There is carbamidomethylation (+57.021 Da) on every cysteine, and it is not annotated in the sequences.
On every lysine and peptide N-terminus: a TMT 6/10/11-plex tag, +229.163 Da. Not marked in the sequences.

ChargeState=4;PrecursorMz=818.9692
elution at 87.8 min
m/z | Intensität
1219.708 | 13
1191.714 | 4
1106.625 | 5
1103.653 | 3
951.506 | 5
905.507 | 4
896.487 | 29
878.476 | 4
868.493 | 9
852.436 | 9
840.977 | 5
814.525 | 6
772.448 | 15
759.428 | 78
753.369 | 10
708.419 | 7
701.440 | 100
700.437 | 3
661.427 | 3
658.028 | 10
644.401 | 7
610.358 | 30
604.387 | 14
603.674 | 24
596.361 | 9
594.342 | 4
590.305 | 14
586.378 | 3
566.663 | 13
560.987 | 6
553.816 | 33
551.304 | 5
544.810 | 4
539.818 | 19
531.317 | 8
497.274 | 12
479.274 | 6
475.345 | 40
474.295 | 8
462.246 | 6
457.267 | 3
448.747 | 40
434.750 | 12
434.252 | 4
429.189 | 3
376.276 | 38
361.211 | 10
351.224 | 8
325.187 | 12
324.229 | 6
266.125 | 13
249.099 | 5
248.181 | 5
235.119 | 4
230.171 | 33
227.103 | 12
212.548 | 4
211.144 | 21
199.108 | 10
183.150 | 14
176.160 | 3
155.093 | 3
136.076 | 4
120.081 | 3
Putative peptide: MIGLDHPLIPVQHQYVVTSTIPEVK
Match probability: 99%
Formula: C145[13C]8H248N34[15N]2O40S
Error: +2.1 ppm
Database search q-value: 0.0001
From protein: Dimethylglycine dehydrogenase, mitochondrial (Dmgdh, Q9DBT9)
Organism: Mus musculus
Neutral mass: 3271.848 Da
Explained peaks: y1 (376.276), y2 (475.345), y3 (604.387), y4 (701.440), y4^2 (351.224), y5 (814.525), y8 (1103.653), b1 (361.211), b2 (474.295), b3 (531.317), b4 (644.401), b5 (759.428), b6 (896.487), b6^2 (448.747), b7^2 (497.274), b8 (1106.625), b8^2 (553.816), b9 (1219.708), b9^2 (610.358), b11^2 (708.419), b12^2 (772.448), b13^2 (840.977), b13^3 (560.987), b14^3 (603.674), b15^3 (658.028), y3-18 (586.378), b6-18 (878.476), b8-18^2 (544.810), a6 (868.493), a9 (1191.714), internal PL-28 (183.150), internal PE-28 (199.108), internal PL (211.144), internal PE (227.103), internal HP (235.119), internal QH (266.125), internal PLI (324.229), internal PVQ (325.187), internal HQY (429.189), internal PVQH (462.246), internal PVQHQ (590.305), internal PVQHQY (753.369), Y immonium (136.076), cleaved tag (230.171)

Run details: The sample comes from Mus musculus. Cleaved with trypsin. Instrument = Q Exactive HF.